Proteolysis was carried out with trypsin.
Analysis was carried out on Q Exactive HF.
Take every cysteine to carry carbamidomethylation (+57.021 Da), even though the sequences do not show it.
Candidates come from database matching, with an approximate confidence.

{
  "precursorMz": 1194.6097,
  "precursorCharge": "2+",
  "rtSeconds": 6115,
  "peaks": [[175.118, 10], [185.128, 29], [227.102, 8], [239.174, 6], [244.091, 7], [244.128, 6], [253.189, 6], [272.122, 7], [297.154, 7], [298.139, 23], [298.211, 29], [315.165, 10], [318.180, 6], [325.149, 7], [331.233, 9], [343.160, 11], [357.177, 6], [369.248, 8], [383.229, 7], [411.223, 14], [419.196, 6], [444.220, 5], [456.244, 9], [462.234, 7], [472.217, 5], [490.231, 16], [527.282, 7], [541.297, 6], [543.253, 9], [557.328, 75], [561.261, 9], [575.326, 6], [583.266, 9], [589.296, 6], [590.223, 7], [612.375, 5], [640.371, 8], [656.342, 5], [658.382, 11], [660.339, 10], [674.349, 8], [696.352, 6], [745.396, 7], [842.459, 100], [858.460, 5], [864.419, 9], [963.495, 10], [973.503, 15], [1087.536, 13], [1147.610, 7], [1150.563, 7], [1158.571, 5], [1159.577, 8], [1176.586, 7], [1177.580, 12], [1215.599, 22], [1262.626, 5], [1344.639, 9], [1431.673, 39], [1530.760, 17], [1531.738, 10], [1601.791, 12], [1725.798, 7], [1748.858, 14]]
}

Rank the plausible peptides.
{"ALIAN[Deamidated]GVFAVSEGANMPSTPEAIK": "98%"}

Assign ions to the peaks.
842.459 y8+, 557.328 y5+, 1431.673 y14+, 185.128 b2+, 298.211 b3+, 298.139 int. PEA, 1215.599 y12+, 1530.760 y15+, 973.503 y9+, 411.223 int. PEAI, 1748.858 y17+, 1087.536 y10+, 1601.791 y16+, 343.160 int. AN[Deamidated]GV, 658.382 y6+, 583.266 int. PSTPEA, 331.233 y3+, 1344.639 y13+, 640.371 b7+, 369.248 b4+, 227.102 int. PE, 1159.577 y11+ isotope, 244.091 int. AN[Deamidated]G, 745.396 y7+, 272.122 int. N[Deamidated]GV, 1150.563 y23-NH3++, 357.177 int. IAN[Deamidated]G, 318.180 int. VFA, 541.297 b6+, 1158.571 y11+, 858.460 b9+